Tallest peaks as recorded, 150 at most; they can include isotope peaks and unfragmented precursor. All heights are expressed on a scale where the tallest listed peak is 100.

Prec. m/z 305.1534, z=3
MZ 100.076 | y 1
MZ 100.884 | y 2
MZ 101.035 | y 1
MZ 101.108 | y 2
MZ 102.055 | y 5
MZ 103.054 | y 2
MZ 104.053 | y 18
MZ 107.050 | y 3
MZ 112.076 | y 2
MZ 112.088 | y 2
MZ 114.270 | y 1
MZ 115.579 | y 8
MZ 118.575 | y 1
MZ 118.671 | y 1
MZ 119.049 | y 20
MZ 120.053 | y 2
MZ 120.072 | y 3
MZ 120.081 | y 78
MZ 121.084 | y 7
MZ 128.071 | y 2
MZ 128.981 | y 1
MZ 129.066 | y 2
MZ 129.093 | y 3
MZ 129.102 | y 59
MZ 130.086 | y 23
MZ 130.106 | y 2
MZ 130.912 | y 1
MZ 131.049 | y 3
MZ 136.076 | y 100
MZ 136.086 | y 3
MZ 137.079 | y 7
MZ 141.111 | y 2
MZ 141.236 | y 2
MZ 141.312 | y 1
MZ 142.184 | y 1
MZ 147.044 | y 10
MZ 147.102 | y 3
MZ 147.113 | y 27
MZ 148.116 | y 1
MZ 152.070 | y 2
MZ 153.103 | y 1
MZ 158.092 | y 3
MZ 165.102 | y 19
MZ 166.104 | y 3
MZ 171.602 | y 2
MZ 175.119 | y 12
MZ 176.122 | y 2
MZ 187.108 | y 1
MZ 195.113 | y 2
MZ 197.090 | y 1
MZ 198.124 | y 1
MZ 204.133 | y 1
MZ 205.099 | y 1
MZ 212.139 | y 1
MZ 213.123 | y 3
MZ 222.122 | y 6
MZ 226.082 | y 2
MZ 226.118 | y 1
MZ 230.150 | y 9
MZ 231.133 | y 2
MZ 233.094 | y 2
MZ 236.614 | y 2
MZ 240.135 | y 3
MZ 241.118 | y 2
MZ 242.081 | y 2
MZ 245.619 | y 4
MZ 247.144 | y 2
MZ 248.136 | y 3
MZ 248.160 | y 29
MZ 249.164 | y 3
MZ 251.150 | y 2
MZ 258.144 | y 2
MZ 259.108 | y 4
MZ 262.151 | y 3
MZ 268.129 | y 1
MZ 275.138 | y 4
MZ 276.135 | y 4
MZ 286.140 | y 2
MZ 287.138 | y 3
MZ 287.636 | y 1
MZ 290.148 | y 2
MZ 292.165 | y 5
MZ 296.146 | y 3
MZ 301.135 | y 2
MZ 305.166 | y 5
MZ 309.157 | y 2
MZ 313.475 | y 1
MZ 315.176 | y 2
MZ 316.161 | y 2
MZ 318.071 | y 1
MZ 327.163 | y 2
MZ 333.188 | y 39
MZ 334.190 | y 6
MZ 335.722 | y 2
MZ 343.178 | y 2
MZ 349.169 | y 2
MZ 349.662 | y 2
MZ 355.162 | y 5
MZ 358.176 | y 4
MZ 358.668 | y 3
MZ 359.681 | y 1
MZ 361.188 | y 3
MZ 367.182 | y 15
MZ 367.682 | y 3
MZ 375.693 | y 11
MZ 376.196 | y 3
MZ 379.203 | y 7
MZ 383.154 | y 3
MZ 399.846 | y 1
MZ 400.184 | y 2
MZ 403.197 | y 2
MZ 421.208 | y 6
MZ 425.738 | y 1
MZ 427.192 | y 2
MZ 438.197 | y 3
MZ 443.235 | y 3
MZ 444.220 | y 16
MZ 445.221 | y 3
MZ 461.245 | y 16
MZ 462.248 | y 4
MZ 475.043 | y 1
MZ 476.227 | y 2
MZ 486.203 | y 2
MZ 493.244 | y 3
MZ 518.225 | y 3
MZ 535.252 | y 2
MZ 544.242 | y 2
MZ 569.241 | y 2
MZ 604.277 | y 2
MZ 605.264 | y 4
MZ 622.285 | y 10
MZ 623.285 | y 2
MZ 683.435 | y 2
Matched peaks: 147.11 = y1, 248.16 = y2, 379.20 = y3, 493.24 = y4, 622.29 = y5, 375.69 = y6²⁺, 292.17 = b2, 421.21 = b3, 535.25 = b4, 268.13 = b4²⁺, 129.10 = y1-H2O, 130.09 = y1-NH3, 230.15 = y2-H2O, 231.13 = y2-NH3, 115.58 = y2-H2O²⁺, 361.19 = y3-H2O, 604.28 = y5-H2O, 605.26 = y5-NH3, 367.18 = y6-NH3²⁺, 275.14 = b2-NH3, 403.20 = b3-H2O, 518.23 = b4-NH3, 205.10 = internal-MT-CO, 233.09 = internal-MT, 240.14 = internal-KE-H2O, 258.14 = internal-KE, 101.11 = imm(K), 102.06 = imm(E), 104.05 = imm(M), 136.08 = imm(Y), 130.11 = y1-H2O 13C, 137.08 = imm(Y) 13C, 148.12 = y1 13C, 249.16 = y2 13C, 367.68 = y6-NH3²⁺ 13C, 376.20 = y6²⁺ 13C, 623.29 = y5 13C
ID: YKENMTK (99%)
Modifications: none | Monoisotopic mass: 912.4375 Da | Precursor error: +0.9 ppm | Explained intensity: 49% | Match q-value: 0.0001 | Protein match: Proteasome subunit beta (AXG93_4773s1480, A0A176WJY4) | Measured neutral mass: 912.438 Da | Residues whose order the peaks leave open: none

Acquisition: Biological source: Marchantia polymorpha. Recorded for this sample: run type: fraction series; material: thallus with rhizoids; pooled conditions: Tak-1, Tak-2, Mpfer-1, Mpmri-1; extract: strong cation exchange fractionation; fraction: SCX fraction 8. Digested with trypsin. Note that the data were acquired on Q Exactive Plus with HCD fragmentation.